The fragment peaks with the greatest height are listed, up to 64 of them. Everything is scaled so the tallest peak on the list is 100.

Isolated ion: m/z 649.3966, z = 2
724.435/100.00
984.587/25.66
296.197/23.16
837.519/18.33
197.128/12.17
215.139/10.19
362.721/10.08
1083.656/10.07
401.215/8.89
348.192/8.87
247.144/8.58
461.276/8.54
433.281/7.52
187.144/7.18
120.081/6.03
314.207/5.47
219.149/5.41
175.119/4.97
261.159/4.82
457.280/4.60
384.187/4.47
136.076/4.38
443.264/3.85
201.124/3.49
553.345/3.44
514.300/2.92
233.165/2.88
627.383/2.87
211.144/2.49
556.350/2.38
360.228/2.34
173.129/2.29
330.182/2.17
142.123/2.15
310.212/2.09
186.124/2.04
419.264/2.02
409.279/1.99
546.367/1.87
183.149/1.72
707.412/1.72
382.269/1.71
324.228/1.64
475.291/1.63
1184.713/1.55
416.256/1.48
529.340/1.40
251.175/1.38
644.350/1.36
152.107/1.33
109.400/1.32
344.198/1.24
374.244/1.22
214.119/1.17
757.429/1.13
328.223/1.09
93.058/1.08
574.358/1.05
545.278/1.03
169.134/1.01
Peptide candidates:
- LTVFLPLLPER - high
Calculated mass: 1296.7806 Da | Mass error: -1.5 ppm | Backbone bonds with an ion: 9 of 10 | Organism: Paracoccus denitrificans | Observed mass: 1296.779 Da | Order not fixed by the main ion series: P9-E10
Fragment annotation:
mz,ion
175.12,y1
401.22,y3
514.30,y4
627.38,y5
724.44,y6
362.72,y6++
837.52,y7
419.26,y7++
984.59,y8
1083.66,y9
1184.71,y10
215.14,b2
314.21,b3
461.28,b4
574.36,b5
384.19,y3-NH3
707.41,y6-NH3
197.13,b2-H2O
296.20,b3-H2O
443.26,b4-H2O
556.35,b5-H2O
187.14,a2
433.28,a4
546.37,a5
173.13,int(TV-CO)
183.15,int(LP-CO)
201.12,int(TV)
211.14,int(LP)
219.15,int(VF-CO)
233.17,int(FL-CO)
247.14,int(VF)
261.16,int(FL)
324.23,int(LPL)
330.18,int(TVF-H2O)
348.19,int(TVF)
360.23,int(VFL)
457.28,int(VFLP)
120.08,imm F

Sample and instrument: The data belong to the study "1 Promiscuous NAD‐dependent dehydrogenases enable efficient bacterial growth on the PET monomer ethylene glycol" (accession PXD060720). The sample under study is from Paracoccus denitrificans SD1. The sample: material: cells. Enzyme: trypsin. Spectra were recorded on Orbitrap Exploris 480 using HCD fragmentation.